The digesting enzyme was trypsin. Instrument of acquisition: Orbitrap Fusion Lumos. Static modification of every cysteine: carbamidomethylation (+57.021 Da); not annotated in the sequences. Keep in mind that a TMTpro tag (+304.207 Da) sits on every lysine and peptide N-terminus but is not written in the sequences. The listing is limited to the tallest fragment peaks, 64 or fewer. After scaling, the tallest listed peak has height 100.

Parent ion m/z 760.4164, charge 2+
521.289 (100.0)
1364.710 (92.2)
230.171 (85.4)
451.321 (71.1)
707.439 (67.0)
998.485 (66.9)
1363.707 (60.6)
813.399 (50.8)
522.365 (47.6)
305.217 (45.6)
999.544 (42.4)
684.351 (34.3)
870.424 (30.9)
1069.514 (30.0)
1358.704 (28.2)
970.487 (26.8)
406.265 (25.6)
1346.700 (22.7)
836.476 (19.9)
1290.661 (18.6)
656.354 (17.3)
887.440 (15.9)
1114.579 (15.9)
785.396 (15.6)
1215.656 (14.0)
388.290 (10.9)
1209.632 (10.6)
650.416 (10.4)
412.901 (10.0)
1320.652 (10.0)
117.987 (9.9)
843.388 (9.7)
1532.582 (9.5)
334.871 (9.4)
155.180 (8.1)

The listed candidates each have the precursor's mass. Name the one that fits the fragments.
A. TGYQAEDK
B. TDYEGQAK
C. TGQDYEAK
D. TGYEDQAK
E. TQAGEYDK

B, TDYEGQAK.

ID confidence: 99%
Peak assignments:
mz,ion
305.217,tag ion
406.265,b1
451.321,y1
521.289,b2
522.365,y2
650.416,y3
656.354,a3
684.351,b3
707.439,y4
785.396,a4
813.399,b4
836.476,y5
870.424,b5
970.487,a6
998.485,b6
999.544,y6
1069.514,b7
1114.579,y7